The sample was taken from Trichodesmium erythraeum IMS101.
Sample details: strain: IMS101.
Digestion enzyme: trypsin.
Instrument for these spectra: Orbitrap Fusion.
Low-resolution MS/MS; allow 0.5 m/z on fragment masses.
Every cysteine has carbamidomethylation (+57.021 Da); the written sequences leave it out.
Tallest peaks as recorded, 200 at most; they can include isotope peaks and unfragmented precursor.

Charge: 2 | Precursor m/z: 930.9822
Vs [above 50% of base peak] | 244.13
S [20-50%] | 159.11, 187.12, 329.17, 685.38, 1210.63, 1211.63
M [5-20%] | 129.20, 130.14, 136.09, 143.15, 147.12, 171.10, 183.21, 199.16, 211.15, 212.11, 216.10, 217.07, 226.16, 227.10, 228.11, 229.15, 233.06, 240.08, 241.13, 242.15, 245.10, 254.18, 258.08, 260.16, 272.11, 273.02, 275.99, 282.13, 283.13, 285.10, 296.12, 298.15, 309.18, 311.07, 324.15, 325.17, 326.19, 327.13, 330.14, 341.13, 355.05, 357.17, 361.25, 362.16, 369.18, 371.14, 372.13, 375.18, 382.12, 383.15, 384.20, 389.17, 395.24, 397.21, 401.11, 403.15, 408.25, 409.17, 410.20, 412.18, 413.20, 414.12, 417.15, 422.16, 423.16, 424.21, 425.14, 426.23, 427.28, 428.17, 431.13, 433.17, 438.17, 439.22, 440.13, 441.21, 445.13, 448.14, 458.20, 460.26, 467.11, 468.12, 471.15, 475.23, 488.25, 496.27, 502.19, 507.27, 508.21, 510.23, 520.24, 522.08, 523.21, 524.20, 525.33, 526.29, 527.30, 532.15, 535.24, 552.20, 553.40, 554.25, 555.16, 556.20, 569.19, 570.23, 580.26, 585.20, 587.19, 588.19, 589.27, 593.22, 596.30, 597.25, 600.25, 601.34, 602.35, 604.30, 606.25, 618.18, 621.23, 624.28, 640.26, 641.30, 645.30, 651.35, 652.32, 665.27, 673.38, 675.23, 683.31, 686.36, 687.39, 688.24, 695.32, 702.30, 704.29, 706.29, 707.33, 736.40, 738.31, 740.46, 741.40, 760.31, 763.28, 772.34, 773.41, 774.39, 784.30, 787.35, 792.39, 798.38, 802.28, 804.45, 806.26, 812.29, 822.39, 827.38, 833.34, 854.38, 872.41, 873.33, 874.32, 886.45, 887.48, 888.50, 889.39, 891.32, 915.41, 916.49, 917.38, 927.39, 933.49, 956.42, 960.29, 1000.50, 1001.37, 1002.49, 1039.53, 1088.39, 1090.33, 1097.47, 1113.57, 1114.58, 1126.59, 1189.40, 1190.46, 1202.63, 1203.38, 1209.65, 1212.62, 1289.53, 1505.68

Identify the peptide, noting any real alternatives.
1. SVGITNSYLQFYLMPK	very strong

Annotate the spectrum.
136.09: imm. Y
147.12: y1
159.11: a2
187.12: b2
216.10: a3
226.16: y2-H2O or b3-H2O
244.13: y2 or b3
329.17: a4
375.18: y3
458.20: b5
488.25: y4
555.16: b6-NH3
651.35: y5
652.32: y5 isotope
798.38: y6
804.45: b8-H2O
822.39: b8
887.48: y15++
1039.53: y8
1202.63: y9
1210.63: b11
1289.53: y10

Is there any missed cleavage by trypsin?
It has none.

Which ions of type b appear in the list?
b2, b5, b8 and b11.